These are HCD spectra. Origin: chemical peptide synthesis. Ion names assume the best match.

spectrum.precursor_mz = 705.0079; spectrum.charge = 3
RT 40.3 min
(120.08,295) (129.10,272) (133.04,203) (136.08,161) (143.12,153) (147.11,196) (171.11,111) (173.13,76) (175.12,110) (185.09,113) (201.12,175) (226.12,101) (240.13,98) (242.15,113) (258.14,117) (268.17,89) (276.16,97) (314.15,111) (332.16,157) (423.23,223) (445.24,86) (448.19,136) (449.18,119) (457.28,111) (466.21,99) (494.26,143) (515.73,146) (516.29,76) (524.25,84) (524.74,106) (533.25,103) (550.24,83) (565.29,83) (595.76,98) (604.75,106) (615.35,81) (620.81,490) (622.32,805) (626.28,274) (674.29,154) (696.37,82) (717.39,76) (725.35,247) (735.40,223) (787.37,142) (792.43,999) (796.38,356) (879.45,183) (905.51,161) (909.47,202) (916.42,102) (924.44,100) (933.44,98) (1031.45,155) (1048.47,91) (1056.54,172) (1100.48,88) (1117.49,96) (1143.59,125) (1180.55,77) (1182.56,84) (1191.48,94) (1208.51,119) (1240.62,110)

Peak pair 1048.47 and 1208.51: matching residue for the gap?
The separation is 160.04, consistent with cysteine (C) with carbamidomethylation at residue mass 160.03.

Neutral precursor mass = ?
It is 2112.002 Da, since (m/z − 1.00728) × 3 gives that value.

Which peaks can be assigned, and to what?
147.11 -> y1 +K, 276.16 -> y2 +E, 423.23 -> y3 +F, 494.26 -> y4 +A, 565.29 -> y5 +A, 622.32 -> y6 +G, 735.40 -> y7 +I, 792.43 -> y8 +G, 905.51 -> y9 +L, 1180.55 -> y11 +DC(cam), 466.21 -> b4, 933.44 -> b8, 1048.47 -> b9 +D, 524.74 -> b9^2, 1208.51 -> b10 +C(cam), 604.75 -> b10^2, 129.10 -> y1-H2O, 258.14 -> y2-H2O, 717.39 -> y7-H2O, 448.19 -> b4-H2O, 449.18 -> b4-NH3, 674.29 -> b6-NH3, 787.37 -> b7-NH3, 916.42 -> b8-NH3, 1031.45 -> b9-NH3, 515.73 -> b9-H2O^2, 1191.48 -> b10-NH3, 595.76 -> b10-H2O^2, 143.12 -> internal-LG-CO, 171.11 -> internal-LG, 226.12 -> internal-PQ, 242.15 -> internal-QL, 120.08 -> imm(F), 133.04 -> imm(C(cam))

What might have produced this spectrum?
QEAHPQLEDC(cam)LGIGAAFEK
Probability correct: 99%

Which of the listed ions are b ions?
b4, b8, b9 and b10.

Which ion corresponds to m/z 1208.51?
The peak at m/z 1208.51 comes from b10, that is, the first 10 residues (QEAHPQLEDC), charge 1+.

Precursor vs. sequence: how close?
+3.4 ppm, based on a calculated m/z of 705.0055.